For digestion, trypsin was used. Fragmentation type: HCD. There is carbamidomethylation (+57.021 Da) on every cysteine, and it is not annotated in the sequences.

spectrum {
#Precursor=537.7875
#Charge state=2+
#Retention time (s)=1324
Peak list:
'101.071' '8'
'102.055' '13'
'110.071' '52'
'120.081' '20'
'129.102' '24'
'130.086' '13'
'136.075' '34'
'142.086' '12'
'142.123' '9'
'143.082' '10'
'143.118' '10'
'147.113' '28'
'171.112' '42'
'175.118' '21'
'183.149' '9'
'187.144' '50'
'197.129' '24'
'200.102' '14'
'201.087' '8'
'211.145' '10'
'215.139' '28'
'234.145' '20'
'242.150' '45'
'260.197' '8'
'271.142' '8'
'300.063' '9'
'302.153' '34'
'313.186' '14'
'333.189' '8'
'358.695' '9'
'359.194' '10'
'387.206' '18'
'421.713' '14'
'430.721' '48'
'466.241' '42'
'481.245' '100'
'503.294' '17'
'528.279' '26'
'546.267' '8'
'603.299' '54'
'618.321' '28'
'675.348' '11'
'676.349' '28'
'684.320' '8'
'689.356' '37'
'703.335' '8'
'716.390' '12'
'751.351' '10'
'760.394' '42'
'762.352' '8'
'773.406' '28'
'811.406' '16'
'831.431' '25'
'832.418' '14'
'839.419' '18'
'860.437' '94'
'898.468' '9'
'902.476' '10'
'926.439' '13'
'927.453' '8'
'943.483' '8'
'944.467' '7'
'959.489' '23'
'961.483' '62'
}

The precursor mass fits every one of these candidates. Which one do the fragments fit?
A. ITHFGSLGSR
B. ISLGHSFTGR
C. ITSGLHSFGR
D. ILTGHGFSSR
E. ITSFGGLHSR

C (ITSGLHSFGR).

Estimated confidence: secure
Ions assigned: [(110.07, "immonium H"), (120.08, "immonium F"), (143.12, "int GL-28"), (171.11, "int GL"), (175.12, "y1"), (187.14, "a2"), (197.13, "b2-18"), (215.14, "b2"), (302.15, "y5^2"), (358.70, "y6^2"), (359.19, "b4"), (387.21, "y7^2"), (421.71, "y8-18^2"), (430.72, "y8^2"), (466.24, "y4"), (481.25, "y9^2"), (603.30, "y5"), (716.39, "y6"), (773.41, "y7"), (860.44, "y8"), (944.47, "y9-17"), (961.48, "y9")]